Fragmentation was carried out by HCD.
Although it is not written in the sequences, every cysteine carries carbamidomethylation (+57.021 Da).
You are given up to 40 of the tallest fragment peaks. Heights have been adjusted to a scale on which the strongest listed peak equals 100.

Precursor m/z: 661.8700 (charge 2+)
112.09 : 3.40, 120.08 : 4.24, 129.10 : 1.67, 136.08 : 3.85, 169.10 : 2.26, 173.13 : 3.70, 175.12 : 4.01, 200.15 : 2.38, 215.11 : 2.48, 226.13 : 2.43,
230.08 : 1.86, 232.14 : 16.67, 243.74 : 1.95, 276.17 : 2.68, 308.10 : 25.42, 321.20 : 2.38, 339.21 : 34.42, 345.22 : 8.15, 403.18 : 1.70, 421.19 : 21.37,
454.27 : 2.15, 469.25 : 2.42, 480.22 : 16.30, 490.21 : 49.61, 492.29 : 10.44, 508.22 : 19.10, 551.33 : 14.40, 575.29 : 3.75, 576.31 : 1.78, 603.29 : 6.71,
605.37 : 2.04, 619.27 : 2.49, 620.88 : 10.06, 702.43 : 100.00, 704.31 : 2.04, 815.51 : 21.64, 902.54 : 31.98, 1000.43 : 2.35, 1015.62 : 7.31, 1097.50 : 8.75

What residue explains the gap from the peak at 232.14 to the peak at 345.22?
Observed difference: 113.08. Matching residue: leucine or isoleucine (L/I). Residue mass: 113.08.

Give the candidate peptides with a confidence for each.
FCLSLPLFLGR (confidence 99%)

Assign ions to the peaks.
mz,ion
175.12,y1
232.14,y2
345.22,y3
492.29,y4
605.37,y5
702.43,y6
815.51,y7
902.54,y8
1015.62,y9
308.10,b2
421.19,b3
508.22,b4
215.11,y2-NH3
403.18,b3-H2O
490.21,b4-H2O
603.29,b5-H2O
480.22,a4
112.09,imm. R-NH3
120.08,imm. F